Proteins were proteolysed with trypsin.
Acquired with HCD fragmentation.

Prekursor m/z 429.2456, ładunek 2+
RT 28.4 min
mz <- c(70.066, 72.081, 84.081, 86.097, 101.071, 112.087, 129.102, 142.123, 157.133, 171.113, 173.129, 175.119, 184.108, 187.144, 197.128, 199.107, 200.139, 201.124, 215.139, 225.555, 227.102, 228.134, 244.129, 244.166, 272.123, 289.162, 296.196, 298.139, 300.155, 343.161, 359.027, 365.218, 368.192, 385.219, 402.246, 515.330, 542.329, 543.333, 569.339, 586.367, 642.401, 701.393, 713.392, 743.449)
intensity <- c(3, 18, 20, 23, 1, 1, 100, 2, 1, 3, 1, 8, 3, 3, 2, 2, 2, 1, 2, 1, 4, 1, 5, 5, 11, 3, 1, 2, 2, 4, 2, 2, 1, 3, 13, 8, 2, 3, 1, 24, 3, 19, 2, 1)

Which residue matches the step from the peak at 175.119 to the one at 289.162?
Observed 114.043, residue mass 114.043, matched to asparagine (N).

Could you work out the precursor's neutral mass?
It is 856.477 Da, since (m/z − 1.00728) × 2 gives that value.

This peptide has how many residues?
Peptide length = 7 residues.

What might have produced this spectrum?
1. [+57.0215]-VDAILNR (fairly high, 90%)

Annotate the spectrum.
72.081: imm. V, 86.097: imm. L/I, 112.087: imm. R-NH3, 129.102: a(1), 175.119: y(1), 200.139: internal LN-CO, 228.134: internal LN, 244.129: a(2), 272.123: b(2), 289.162: y(2), 300.155: internal DAI, 343.161: b(3), 385.219: y(3)-NH3, 402.246: y(3), 515.330: y(4), 586.367: y(5), 701.393: y(6)